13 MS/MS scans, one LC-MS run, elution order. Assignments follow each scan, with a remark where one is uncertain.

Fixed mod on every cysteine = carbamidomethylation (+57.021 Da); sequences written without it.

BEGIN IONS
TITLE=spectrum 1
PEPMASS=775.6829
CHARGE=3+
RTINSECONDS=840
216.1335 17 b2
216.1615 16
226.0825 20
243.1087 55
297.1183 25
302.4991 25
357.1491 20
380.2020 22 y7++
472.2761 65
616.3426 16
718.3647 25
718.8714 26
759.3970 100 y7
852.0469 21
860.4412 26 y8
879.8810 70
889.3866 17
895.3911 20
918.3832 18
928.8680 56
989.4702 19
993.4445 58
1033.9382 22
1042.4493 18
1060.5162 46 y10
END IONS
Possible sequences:
1) SKEGDEASEETTAETPDANKSK at M+1 (prob. 60%)

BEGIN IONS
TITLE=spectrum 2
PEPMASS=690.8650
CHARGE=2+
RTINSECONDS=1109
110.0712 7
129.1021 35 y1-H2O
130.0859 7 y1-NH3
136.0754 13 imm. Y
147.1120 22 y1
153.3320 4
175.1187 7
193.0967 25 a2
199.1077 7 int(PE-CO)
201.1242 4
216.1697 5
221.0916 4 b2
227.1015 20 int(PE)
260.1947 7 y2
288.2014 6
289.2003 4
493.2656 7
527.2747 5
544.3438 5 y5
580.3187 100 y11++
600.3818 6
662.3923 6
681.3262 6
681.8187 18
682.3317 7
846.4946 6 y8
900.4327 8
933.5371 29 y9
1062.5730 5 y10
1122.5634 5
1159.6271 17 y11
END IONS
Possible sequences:
1) GYPESSSKGQVIK at M+1 (prob. 99%)
Modified residues: none
Bond coverage: 7 of 12

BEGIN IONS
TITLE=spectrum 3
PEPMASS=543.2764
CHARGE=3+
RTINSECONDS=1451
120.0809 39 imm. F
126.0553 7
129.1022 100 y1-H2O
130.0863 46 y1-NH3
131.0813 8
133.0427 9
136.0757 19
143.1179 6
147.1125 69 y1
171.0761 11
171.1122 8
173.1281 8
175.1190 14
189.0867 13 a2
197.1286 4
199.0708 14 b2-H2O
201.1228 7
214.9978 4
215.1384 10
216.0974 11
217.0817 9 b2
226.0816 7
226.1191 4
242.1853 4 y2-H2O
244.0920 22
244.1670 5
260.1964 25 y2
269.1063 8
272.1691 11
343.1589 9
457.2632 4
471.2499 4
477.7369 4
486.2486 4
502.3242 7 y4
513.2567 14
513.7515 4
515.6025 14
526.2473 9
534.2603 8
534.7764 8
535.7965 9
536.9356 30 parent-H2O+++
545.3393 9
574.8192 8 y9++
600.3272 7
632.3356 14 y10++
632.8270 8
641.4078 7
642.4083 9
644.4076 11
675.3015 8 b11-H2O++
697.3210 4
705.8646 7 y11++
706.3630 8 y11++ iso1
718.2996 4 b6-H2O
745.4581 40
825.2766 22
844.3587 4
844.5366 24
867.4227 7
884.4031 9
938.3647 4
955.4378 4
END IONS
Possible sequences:
1) ESFDKEM(+15.99)NKELIK at M+1 (prob. 99%)
Modified residues: oxidation on M7
Bond coverage: 6 of 12

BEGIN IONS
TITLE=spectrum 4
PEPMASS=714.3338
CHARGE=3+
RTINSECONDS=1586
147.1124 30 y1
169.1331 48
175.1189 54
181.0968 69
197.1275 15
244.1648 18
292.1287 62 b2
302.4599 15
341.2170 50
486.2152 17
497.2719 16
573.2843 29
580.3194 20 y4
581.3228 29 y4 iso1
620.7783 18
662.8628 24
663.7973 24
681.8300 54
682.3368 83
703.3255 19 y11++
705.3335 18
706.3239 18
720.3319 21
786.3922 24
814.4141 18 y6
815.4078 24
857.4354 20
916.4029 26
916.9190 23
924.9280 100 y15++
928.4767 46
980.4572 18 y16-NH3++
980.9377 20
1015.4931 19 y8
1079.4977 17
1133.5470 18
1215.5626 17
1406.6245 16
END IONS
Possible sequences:
1) YQSNNKFNESNSFNYRK at M+1 (prob. 90%)
Modified residues: none
Bond coverage: 6 of 16

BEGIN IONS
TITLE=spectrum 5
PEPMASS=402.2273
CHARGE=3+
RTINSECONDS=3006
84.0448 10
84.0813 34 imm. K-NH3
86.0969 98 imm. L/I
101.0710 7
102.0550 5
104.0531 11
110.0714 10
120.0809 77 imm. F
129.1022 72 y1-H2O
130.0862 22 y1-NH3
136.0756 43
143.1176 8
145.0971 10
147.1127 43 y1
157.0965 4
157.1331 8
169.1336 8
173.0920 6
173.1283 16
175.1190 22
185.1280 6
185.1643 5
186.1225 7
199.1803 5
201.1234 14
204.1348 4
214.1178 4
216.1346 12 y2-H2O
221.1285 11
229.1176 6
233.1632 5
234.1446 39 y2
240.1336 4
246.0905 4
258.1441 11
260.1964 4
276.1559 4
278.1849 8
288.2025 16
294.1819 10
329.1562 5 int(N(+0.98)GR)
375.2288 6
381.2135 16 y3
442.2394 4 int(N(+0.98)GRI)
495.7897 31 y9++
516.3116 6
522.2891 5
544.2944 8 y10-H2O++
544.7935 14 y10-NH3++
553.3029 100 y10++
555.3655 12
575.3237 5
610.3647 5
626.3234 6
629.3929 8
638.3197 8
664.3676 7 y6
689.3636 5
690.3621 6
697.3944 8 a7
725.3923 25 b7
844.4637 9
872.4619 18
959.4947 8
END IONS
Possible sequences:
1) VN(+0.98)GRIPSVFSK (prob. 98%)
Modified residues: deamidation on N2
Bond coverage: 7 of 10

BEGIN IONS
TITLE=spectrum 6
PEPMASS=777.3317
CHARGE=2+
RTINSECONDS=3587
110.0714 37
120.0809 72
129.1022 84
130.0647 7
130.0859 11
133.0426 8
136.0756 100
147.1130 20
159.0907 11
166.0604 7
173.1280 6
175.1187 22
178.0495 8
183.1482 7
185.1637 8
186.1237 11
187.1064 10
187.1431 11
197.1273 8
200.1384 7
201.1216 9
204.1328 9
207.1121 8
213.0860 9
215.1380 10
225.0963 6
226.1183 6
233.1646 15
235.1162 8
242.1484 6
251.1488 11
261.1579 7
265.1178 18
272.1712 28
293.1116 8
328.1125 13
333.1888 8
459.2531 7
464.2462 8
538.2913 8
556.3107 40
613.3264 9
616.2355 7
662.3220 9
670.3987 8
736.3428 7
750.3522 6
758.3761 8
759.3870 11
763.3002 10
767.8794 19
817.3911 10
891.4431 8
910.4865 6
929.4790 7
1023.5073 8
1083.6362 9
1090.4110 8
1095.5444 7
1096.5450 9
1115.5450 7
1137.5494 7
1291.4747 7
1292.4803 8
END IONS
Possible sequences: unassigned

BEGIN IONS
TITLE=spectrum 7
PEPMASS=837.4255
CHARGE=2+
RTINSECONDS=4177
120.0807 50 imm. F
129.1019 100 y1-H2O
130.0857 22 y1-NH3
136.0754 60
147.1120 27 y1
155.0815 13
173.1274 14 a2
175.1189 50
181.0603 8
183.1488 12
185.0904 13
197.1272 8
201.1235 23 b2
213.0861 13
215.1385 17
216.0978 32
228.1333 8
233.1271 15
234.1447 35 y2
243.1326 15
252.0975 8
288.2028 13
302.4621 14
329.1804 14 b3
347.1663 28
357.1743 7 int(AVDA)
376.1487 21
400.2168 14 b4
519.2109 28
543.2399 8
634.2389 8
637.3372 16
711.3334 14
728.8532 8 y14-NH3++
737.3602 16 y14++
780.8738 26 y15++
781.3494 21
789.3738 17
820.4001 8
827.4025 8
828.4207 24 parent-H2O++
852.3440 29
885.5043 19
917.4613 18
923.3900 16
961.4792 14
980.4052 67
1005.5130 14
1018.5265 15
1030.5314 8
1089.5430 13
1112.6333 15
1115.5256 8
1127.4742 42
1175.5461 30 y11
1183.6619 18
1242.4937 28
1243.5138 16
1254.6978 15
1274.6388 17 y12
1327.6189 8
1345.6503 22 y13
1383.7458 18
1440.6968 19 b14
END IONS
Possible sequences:
1) ISQAVDAGIIFSTDSK plus a sodium ion in place of a proton (+21.982 Da), site not determined (prob. 40%)

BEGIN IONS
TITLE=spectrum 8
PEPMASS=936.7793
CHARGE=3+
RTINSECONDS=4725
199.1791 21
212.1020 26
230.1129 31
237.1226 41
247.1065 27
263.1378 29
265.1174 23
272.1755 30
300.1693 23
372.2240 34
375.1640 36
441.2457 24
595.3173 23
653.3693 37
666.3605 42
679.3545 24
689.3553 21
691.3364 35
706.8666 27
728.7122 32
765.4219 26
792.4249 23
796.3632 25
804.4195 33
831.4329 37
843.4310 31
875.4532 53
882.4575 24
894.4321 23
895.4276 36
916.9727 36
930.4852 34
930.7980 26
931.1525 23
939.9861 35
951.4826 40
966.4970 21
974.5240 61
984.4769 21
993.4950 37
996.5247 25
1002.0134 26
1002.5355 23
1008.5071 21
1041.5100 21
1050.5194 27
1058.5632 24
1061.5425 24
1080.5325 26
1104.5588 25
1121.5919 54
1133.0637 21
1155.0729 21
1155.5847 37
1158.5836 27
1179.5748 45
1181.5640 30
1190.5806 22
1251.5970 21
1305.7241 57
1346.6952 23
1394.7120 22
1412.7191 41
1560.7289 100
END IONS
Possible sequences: unknown

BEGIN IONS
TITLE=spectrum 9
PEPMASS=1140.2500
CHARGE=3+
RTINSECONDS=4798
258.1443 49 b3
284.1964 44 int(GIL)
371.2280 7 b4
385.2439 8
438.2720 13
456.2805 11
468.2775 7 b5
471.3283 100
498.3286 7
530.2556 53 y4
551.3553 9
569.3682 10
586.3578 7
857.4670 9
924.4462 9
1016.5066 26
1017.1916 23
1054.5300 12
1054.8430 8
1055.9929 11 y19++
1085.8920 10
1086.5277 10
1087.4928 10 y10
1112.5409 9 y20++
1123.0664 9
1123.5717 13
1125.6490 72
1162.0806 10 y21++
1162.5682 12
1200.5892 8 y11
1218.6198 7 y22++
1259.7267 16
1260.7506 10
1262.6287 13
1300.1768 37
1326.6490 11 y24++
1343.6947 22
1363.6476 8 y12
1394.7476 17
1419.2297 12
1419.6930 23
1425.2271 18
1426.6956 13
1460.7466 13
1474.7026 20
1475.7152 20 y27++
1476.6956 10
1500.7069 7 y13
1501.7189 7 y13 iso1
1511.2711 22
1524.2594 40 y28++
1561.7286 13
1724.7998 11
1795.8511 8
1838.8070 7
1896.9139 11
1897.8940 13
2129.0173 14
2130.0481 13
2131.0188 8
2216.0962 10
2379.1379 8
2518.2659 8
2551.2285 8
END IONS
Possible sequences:
1) SGILPLGQESIVIGEVSTHHYISGANLDPEER at M+1 (prob. 90%)
Modified residues: none
Bond coverage: 13 of 31

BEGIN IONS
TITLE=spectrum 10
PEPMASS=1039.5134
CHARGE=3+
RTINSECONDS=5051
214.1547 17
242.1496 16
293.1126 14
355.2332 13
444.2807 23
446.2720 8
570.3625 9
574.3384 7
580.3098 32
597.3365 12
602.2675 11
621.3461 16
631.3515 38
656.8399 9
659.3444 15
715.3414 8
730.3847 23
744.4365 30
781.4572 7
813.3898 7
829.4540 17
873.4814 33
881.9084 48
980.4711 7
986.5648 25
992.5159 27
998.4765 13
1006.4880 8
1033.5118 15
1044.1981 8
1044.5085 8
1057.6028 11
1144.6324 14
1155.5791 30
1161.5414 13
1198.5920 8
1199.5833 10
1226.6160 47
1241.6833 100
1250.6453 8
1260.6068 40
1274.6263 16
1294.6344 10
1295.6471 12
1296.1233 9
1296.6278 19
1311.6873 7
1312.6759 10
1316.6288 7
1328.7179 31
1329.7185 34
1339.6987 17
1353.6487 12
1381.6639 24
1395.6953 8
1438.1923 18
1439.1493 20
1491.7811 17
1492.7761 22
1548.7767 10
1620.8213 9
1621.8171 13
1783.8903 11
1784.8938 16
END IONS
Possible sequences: none found

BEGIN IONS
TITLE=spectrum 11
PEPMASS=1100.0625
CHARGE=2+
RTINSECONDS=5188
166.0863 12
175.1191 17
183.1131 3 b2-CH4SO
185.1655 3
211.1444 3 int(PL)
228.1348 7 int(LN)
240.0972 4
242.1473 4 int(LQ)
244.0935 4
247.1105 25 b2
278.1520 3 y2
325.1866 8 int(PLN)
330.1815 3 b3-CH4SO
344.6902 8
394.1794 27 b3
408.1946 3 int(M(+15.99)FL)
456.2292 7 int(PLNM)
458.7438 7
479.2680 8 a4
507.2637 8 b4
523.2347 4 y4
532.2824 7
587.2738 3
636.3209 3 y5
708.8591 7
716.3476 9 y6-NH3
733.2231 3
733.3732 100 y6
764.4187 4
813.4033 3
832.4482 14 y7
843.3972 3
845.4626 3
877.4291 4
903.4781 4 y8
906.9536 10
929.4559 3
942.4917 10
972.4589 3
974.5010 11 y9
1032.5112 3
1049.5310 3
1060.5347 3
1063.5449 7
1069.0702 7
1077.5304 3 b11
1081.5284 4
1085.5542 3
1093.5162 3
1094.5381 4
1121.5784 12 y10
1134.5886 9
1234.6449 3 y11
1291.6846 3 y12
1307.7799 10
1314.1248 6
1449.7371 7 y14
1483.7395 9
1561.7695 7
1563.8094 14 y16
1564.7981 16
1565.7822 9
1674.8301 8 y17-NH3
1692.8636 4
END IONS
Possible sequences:
1) VM(+15.99)FLQGGGTGLFAAVPLNMMK at M+1 (prob. 99%)
Modified residues: oxidation on M2
Bond coverage: 15 of 20

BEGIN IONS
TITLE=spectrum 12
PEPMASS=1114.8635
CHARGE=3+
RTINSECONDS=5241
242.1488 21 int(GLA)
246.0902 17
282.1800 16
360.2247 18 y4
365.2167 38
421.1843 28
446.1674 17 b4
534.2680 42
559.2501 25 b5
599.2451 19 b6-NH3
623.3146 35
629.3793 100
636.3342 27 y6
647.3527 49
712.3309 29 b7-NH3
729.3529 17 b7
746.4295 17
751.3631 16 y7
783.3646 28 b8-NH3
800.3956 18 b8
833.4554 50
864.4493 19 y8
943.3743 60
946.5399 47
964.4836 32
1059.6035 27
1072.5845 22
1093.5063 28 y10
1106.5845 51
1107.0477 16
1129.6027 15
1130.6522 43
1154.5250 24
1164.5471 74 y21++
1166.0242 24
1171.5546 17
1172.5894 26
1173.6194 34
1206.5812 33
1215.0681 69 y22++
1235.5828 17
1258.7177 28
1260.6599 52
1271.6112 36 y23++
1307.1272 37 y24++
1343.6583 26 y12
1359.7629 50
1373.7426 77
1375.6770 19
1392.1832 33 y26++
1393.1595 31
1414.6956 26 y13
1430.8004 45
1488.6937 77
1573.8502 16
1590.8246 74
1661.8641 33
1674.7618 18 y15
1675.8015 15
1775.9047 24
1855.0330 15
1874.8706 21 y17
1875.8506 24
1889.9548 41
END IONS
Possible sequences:
1) AEMNLGLAITPDQIAEMEAHINDIDFEAAAK at M+1 (prob. 90%)
Modified residues: none
Bond coverage: 15 of 30

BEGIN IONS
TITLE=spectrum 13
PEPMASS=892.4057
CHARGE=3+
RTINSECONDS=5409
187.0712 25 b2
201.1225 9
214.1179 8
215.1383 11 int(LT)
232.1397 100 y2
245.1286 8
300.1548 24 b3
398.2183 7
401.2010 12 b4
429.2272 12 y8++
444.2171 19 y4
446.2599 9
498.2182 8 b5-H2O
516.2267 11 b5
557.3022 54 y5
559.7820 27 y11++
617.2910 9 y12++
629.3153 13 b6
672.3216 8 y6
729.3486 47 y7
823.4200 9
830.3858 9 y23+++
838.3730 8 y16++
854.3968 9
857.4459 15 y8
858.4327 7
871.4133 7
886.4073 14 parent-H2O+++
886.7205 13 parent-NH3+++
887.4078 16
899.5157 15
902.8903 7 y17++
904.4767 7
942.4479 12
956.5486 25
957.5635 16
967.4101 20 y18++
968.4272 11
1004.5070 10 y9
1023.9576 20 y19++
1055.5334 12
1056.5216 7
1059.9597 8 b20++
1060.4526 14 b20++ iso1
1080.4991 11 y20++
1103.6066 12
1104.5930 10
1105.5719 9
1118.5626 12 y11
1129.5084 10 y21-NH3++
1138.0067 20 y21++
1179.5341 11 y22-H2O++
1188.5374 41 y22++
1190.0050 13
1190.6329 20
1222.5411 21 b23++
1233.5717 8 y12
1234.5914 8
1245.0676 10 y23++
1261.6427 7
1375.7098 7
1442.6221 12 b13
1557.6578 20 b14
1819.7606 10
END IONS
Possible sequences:
1) DALTDLLEEFGTDDGGFKGDLPDGR with a sodium ion in place of a proton (+21.982 Da); the site is not settled (prob. 90%)

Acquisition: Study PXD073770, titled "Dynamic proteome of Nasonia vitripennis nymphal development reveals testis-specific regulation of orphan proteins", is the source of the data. The sample comes from Nasonia vitripennis. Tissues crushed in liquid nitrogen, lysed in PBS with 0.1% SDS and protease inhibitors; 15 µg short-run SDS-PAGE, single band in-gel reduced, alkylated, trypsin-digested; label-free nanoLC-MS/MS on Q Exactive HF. The digesting enzyme was trypsin. The spectra were recorded on Q Exactive HF.